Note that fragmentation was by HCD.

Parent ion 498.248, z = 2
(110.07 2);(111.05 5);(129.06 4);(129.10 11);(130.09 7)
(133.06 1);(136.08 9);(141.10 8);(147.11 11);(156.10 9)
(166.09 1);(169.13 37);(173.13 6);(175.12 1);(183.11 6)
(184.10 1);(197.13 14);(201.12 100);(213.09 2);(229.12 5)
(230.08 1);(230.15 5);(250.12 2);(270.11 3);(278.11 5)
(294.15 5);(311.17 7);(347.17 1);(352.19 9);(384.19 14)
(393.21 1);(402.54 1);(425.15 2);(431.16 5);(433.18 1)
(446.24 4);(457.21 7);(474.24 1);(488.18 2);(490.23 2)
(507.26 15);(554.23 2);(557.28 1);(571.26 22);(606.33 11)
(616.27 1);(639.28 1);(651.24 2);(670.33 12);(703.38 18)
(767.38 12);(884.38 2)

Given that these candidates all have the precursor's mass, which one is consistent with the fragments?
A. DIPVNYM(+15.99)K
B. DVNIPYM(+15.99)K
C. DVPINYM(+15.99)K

Answer: A, DIPVNYM(+15.99)K. Matching b and y ions: 8 for A, 3 for B and 4 for C.

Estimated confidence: 99%
Ion assignments: [(129.10, "y1-H2O"), (130.09, "y1-NH3"), (136.08, "Imm-Y"), (147.11, "y1"), (169.13, "int(PV-CO)"), (197.13, "int(PV)"), (201.12, "a2"), (229.12, "b2"), (230.15, "y2-CH4SO"), (250.12, "int(NY-CO)"), (278.11, "int(NY)"), (294.15, "y2"), (311.17, "int(PVN)"), (352.19, "y6-CH4SO²⁺"), (384.19, "y6²⁺"), (393.21, "y3-CH4SO"), (425.15, "int(NYM(+15.99))"), (457.21, "y3"), (474.24, "int(PVNY)"), (507.26, "y4-CH4SO"), (554.23, "y4-NH3"), (571.26, "y4"), (606.33, "y5-CH4SO"), (670.33, "y5"), (703.38, "y6-CH4SO"), (767.38, "y6")]